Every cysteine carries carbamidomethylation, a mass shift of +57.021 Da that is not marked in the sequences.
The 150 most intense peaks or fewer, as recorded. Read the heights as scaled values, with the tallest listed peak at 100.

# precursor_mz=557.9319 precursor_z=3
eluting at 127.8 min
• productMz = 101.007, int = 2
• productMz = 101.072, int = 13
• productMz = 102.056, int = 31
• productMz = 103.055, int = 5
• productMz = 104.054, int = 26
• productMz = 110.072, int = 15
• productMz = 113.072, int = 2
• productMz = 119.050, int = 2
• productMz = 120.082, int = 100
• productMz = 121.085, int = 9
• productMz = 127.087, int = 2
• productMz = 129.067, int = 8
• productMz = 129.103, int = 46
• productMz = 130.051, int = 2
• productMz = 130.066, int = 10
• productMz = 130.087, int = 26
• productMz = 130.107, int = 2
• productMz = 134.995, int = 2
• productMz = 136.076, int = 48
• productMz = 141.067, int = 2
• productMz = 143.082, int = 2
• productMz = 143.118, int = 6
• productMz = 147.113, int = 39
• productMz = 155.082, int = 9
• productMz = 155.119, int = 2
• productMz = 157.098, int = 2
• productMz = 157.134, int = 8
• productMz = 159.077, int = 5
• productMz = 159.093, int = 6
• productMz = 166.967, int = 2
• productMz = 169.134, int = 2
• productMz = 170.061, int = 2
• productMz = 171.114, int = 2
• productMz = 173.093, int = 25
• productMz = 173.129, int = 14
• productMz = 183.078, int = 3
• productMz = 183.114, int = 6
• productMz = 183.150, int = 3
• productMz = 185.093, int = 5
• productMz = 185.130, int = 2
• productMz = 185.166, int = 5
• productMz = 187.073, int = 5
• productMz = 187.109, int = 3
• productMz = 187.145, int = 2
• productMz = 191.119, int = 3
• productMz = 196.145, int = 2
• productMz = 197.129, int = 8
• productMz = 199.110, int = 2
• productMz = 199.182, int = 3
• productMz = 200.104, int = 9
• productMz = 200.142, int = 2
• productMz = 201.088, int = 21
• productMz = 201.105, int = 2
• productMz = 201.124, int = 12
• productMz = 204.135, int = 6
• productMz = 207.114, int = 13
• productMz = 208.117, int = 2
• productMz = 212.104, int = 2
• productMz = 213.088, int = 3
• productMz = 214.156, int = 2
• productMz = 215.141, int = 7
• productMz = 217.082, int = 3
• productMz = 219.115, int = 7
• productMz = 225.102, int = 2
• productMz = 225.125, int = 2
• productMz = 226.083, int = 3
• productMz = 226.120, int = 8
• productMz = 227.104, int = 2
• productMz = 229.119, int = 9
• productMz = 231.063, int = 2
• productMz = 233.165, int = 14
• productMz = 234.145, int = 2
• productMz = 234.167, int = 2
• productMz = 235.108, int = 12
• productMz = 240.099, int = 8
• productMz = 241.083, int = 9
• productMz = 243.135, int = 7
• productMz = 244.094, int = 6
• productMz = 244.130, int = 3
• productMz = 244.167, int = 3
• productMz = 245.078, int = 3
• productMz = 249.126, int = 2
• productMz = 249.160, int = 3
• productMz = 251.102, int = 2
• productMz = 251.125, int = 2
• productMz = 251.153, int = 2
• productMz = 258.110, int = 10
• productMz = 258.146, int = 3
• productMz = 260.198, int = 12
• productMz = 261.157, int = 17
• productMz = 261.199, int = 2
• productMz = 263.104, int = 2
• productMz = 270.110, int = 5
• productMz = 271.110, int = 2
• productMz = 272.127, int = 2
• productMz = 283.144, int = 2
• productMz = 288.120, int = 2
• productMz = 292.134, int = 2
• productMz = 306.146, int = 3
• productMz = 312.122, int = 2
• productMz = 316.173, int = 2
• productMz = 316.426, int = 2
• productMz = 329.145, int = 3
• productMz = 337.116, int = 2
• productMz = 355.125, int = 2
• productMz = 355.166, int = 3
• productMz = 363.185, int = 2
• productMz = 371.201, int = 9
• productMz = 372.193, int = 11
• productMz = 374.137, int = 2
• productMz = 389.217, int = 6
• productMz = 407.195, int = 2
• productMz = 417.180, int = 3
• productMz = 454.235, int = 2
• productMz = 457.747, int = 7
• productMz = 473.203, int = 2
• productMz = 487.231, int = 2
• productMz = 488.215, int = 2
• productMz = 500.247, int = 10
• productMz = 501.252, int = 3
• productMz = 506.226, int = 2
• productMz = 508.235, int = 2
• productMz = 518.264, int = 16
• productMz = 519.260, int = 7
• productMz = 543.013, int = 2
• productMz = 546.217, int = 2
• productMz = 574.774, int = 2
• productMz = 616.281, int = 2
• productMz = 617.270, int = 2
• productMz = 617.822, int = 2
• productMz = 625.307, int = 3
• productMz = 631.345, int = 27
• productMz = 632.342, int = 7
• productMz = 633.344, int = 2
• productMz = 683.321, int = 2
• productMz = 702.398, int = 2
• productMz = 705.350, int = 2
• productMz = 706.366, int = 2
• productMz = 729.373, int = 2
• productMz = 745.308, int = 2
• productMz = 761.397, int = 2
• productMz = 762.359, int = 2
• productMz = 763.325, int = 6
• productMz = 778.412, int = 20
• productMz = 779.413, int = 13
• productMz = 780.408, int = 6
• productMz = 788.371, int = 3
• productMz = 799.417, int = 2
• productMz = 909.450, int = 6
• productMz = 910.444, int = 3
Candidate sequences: {"AESFAQEMFIEQNK": "secure, 99%"}
Monoisotopic mass: 1670.7610 Da | Mass error: +7.7 ppm | Share of listed intensity explained: 59% | Backbone bonds with an ion: 10 of 13 | Measured neutral mass: 1670.774 Da
Marked peaks:
mz,ion
147.113,y1
261.157,y2
389.217,y3
518.264,y4
631.345,y5
316.173,y5++
778.412,y6
909.450,y7
201.088,b2
288.120,b3
506.226,b5
763.325,b7
129.103,y1-H2O
130.087,y1-NH3
244.130,y2-NH3
372.193,y3-NH3
500.247,y4-H2O
761.397,y6-NH3
574.774,y9-H2O++
183.078,b2-H2O
270.110,b3-H2O
417.180,b4-H2O
488.215,b5-H2O
616.281,b6-H2O
745.308,b7-H2O
173.093,a2
191.119,int FA-CO
200.104,int AQ
207.114,int SF-CO
215.141,int IE-CO
217.082,int ES
219.115,int FA
225.125,int IE-H2O
235.108,int SF
240.099,int QE-H2O
243.135,int IE
258.110,int QE
306.146,int SFA
329.145,int AQE
101.072,immonium Q
102.056,immonium E
104.054,immonium M
120.082,immonium F
121.085,immonium F iso1
208.117,int SF-CO iso1
271.110,b3-H2O iso1
501.252,y4-H2O iso1
632.342,y5 iso1
633.344,y5 iso2
779.413,y6 iso1

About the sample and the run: The sample under study is from Homo sapiens. Recorded for this sample: method: Q Exactive, LC-MS/MS. Peptides were produced with trypsin as the protease. The method of fragmentation was HCD.